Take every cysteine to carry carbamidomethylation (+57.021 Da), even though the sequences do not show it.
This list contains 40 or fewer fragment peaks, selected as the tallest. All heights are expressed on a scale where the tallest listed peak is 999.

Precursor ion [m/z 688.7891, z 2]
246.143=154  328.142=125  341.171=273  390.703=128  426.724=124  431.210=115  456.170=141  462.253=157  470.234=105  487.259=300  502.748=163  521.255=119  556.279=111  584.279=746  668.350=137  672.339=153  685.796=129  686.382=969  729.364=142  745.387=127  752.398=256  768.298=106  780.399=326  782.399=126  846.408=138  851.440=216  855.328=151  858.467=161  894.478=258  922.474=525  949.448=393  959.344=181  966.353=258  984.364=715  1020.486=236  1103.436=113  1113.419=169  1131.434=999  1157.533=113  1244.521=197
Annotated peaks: 246.143 -> y2, 768.298 -> b8, 855.328 -> b9, 984.364 -> b10, 1131.434 -> b11, 1244.521 -> b12, 966.353 -> b10-H2O, 1113.419 -> b11-H2O, 1103.436 -> a11
Suggested sequence: TANDGDHGSEFLN (0.85); else another sequence or form (0.15)
Modified residues: none
Matched intensity: 28%
Backbone bonds with an ion: 5 of 12
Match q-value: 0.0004
Observed mass: 1375.564 Da
Cleavage: one end was not made by the enzyme

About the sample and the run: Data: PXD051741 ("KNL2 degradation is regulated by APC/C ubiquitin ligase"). This one is from Arabidopsis thaliana. Recorded for this sample: extract: IgG bead affinity purification, in-gel tryptic digest. Cleaved with trypsin. What were the spectra measured on? maXis.